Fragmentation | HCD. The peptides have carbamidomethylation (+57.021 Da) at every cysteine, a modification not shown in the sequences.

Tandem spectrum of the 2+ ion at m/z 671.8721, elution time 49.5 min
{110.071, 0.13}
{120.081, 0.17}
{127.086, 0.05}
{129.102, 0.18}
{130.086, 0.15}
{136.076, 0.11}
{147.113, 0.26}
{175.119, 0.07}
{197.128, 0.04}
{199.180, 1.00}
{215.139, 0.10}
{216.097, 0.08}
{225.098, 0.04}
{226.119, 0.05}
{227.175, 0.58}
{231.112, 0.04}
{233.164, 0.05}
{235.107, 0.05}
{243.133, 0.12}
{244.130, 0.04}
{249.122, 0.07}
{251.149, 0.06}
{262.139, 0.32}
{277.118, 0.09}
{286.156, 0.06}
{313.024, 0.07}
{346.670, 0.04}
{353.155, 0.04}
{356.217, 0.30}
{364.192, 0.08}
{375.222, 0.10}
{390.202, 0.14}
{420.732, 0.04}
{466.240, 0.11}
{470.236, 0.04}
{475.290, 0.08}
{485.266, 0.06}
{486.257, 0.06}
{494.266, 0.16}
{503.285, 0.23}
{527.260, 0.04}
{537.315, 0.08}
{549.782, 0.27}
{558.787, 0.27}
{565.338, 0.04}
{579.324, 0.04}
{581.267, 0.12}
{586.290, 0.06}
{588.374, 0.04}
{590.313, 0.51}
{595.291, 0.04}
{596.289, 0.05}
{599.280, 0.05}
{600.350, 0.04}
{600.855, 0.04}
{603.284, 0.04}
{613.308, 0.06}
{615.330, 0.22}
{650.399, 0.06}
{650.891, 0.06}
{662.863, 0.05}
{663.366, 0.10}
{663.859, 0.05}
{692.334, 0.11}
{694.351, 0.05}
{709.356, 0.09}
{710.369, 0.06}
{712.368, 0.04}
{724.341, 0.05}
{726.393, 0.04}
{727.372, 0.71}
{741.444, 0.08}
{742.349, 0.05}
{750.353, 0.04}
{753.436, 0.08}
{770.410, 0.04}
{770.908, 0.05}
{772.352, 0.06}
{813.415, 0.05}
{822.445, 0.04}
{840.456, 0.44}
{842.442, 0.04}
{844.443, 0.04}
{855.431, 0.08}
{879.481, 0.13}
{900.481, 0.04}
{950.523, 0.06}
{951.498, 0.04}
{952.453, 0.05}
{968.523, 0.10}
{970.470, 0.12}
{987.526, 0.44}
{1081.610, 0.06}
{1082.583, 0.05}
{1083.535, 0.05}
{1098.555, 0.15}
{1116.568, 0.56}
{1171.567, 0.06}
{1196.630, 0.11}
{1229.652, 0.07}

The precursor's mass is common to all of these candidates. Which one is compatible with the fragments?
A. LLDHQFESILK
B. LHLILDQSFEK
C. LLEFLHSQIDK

Answer: C
Match counts for b and y ions: 9 for A, 5 for B and 20 for C.

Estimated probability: 99%
Explained peaks:
199.18: a2
727.37: y6
227.18: b2
1116.57: y9
590.31: y5
840.46: b7
987.53: y8
262.14: y2
356.22: b3
558.79: y9++
549.78: y9-H2O++
147.11: y1
503.29: b4
615.33: y10++
129.10: y1-H2O
120.08: immonium F
494.27: y8++
1098.56: y9-H2O
130.09: y1-NH3
390.20: internal LEF
110.07: immonium H
243.13: internal LE
466.24: internal LHSQ
1196.63: b10
215.14: internal LE-CO
375.22: y3
968.52: b8
277.12: internal EF
709.36: y6-H2O
216.10: internal SQ
364.19: y6++
475.29: a4
1229.65: y10
249.12: internal EF-CO
1081.61: b9
251.15: internal LH
485.27: y4-H2O
486.26: y4-NH3
662.86: prec-H2O++
244.13: y2-H2O
951.50: b8-NH3
225.10: internal HS
527.26: internal EFLH
822.45: b7-H2O
353.16: internal HSQ
420.73: b7++